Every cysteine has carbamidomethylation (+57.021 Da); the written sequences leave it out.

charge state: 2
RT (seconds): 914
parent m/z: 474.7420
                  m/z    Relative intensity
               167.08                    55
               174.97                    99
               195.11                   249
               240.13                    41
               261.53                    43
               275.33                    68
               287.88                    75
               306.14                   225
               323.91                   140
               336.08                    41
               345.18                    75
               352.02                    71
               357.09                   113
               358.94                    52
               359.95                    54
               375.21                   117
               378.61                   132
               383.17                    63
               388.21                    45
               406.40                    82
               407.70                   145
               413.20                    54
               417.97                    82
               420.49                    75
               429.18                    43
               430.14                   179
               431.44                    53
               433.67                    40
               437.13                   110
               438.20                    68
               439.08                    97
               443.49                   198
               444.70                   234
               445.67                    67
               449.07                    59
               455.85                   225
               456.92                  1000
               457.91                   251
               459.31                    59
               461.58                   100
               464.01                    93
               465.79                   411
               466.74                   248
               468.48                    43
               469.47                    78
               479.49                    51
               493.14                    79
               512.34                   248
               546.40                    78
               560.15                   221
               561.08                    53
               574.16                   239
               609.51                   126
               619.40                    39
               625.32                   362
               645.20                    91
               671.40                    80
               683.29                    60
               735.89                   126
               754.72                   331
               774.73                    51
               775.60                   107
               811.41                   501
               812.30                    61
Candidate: HGELHAER
Certainty: secure, 99%
Other candidates: none close
Elemental formula: C39H61N15O13
Mass error: +12.8 ppm
Bond coverage: 7 of 7
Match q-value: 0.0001
Identified fragments:
174.97	y1
375.21	y3
512.34	y4
625.32	y5
754.72	y6
811.41	y7
406.40	y7^2
195.11	b2
437.13	b4
574.16	b5
645.20	b6
357.09	y3-H2O
306.14	b3-H2O
167.08	a2
465.79	precursor-H2O^2
812.30	y7 iso1

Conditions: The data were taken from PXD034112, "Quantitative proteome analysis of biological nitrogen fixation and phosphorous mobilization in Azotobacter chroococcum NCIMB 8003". Experimental condition: organism: Azotobacter chroococcum; strain: NCIMB 8003; material: cells. Enzymatic digestion was performed using trypsin. Instrument: Orbitrap Fusion (fragmentation by CID). Fragment tolerance: 0.5 m/z.